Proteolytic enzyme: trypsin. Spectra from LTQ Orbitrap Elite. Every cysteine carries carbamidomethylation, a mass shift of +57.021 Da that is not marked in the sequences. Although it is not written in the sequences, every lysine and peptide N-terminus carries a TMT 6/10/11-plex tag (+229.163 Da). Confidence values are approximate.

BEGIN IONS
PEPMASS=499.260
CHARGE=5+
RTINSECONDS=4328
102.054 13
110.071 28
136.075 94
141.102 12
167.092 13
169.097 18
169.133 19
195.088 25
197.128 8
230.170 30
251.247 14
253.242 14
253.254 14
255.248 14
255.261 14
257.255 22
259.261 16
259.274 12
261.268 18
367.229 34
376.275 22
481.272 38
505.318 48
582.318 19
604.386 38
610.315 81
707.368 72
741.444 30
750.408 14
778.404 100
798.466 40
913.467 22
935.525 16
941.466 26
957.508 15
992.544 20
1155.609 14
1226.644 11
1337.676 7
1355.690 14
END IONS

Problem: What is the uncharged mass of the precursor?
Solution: The expression (m/z − 1.00728) × 5 evaluates to 2491.264 Da.

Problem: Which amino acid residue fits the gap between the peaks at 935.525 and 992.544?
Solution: Taking the difference yields 57.019, in agreement with glycine (G), residue mass 57.021.

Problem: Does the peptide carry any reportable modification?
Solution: Modifications to report: none.

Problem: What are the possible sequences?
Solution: HNEPAYPVEAYGHGHVEK, probability 99%

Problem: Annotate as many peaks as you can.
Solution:
778.404 b5
136.075 immonium Y
610.315 b3
707.368 b4
505.318 y2
798.466 y5
481.272 b2
604.386 y3
367.229 b1
230.170 cleaved tag
741.444 y4
110.071 immonium H
941.466 b6
195.088 int GH
376.275 y1
913.467 a6
992.544 y7
169.133 int PV-CO
582.318 a3
169.097 int PA
935.525 y6
1155.609 y8
1355.690 y10
750.408 a5
102.054 immonium E
167.092 int GH-CO
141.102 int PA-CO
1226.644 y9
197.128 int PV
1337.676 b10

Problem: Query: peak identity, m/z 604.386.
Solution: Ion y3 is the peak at m/z 604.386: the last 3 residues (VEK), charge 1+.

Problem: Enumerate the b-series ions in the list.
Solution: b1, b2, b3, b4, b5, b6 and b10.

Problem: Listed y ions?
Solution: y1, y2, y3, y4, y5, y6, y7, y8, y9 and y10.